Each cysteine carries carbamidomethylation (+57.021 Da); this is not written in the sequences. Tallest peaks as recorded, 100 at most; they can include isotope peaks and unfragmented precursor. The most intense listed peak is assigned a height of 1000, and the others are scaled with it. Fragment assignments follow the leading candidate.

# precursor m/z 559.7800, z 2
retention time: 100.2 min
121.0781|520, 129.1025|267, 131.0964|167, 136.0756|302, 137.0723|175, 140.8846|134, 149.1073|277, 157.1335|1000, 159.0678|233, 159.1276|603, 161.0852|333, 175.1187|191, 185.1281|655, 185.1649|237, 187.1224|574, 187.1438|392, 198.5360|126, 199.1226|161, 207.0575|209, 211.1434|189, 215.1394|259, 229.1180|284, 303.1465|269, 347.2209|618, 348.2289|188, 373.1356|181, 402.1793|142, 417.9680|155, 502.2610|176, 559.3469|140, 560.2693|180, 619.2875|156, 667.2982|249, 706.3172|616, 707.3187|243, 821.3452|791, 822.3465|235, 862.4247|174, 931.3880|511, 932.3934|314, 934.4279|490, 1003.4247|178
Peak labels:
mz,ion
175.12,y1+
619.29,y5+
706.32,y6+
821.35,y7+
934.43,y8+
185.13,b2+
157.13,a2+
707.32,y6+ isotope
822.35,y7+ isotope
Proposed sequence: ALIDSPDMTR
Confidence in the match: 0.99
Modifications: none | Formula: C46H79N13O17S | Theoretical neutral mass: 1117.5438 Da | Explained intensity: 33% | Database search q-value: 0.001 | Species: Physcomitrium patens

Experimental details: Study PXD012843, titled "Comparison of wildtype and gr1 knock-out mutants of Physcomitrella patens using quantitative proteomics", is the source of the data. Sample source (organism): Physcomitrium patens. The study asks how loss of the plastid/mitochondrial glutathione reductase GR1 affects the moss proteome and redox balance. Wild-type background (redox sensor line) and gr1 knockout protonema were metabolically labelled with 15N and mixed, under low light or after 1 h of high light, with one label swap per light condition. Recorded for this sample: material: protonema; treatment: low light; mixed genotypes: wild type background (plastid roGFP2 sensor line) and gr1 knockout. The peptides result from digestion with trypsin. Recorded with HCD fragmentation (instrument: Q Exactive).